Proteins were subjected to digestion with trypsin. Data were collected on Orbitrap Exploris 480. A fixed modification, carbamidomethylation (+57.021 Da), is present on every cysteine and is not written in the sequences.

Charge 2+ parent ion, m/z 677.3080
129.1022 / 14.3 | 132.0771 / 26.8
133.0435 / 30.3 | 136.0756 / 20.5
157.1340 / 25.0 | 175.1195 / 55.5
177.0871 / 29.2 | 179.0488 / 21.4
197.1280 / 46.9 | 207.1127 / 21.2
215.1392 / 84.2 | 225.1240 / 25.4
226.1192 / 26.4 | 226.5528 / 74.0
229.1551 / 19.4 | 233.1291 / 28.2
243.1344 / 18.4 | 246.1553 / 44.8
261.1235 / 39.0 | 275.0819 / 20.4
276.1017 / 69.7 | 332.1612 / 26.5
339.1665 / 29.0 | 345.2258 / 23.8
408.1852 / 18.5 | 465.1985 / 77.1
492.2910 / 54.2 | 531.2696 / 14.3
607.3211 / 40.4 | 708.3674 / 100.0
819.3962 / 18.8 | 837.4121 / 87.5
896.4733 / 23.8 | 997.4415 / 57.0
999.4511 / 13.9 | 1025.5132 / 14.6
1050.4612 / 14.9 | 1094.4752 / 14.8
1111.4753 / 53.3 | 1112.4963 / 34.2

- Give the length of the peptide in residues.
  11 residues long.

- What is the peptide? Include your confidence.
  * ELNCETDFVAR | almost certain, 99%

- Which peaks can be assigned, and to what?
  175.1195 y1, 246.1553 y2, 345.2258 y3, 492.2910 y4, 607.3211 y5, 708.3674 y6, 837.4121 y7, 997.4415 y8, 1111.4753 y9, 243.1344 b2, 819.3962 y7-H2O, 225.1240 b2-H2O, 339.1665 b3-H2O, 215.1392 a2, 275.0819 int NC, 133.0435 immonium C(cam)

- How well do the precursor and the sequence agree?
  -1.2 ppm, based on a calculated m/z of 677.3088.

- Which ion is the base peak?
  m/z 708.3674, ion y6, the last 6 residues (TDFVAR), charge 1+.

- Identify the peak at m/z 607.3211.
  m/z 607.3211 represents y5, namely the last 5 residues (DFVAR), charge 1+.